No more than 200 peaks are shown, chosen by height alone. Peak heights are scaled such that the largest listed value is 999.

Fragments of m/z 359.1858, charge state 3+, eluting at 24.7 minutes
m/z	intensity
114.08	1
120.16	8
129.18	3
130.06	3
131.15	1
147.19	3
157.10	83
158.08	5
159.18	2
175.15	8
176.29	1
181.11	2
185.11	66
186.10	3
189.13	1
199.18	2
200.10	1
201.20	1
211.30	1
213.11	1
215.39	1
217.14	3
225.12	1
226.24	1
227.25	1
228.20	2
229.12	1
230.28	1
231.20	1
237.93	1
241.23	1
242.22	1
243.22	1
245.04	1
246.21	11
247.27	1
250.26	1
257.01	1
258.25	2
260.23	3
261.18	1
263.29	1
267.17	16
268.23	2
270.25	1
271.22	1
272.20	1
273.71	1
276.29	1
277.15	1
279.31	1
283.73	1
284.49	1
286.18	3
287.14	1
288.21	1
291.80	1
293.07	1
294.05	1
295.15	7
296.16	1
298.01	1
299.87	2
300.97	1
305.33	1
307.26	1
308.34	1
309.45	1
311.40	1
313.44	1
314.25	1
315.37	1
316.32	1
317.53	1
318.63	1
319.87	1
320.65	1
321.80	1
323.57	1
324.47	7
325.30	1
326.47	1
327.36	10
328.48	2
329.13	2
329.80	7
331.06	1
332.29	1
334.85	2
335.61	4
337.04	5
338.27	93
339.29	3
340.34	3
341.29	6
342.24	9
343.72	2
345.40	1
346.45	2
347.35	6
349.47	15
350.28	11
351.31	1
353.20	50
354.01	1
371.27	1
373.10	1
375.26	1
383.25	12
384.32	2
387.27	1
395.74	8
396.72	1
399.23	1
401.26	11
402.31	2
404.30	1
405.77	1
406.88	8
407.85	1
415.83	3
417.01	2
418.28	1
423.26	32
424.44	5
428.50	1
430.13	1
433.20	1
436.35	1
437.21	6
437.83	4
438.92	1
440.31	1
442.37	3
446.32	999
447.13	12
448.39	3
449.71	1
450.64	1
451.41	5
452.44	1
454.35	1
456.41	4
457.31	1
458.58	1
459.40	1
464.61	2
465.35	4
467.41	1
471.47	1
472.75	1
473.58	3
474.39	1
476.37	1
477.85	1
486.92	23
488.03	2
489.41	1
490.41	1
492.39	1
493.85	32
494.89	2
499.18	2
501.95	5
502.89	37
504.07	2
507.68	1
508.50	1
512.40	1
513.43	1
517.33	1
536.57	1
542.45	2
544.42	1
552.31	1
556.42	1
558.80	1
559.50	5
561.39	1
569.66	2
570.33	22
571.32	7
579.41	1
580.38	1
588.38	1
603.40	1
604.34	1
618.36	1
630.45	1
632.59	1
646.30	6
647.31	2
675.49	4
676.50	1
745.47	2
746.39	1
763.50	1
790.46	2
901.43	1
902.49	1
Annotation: y5 2+ (338.27), y7 2+ (446.32), y8 2+ (502.89), b2 (185.11), y8-H2O 2+ (493.85), a2 (157.10), p-H2O 3+ (353.20)
Candidates, best first:
1) AITDYHEVK (0.99)
PTMs: none; Mass error: +0.9 ppm; Share of listed intensity explained: 73%; Organism: Butyrivibrio fibrisolvens; Stretches of unproven order: T3-D4, Y5-K9

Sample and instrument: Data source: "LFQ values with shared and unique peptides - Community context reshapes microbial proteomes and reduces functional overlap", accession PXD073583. Recorded for this sample: medium: YCFA medium. Proteolysis was carried out with trypsin. The experiment used CID for fragmentation. Low-resolution MS/MS; allow 0.5 m/z on fragment masses.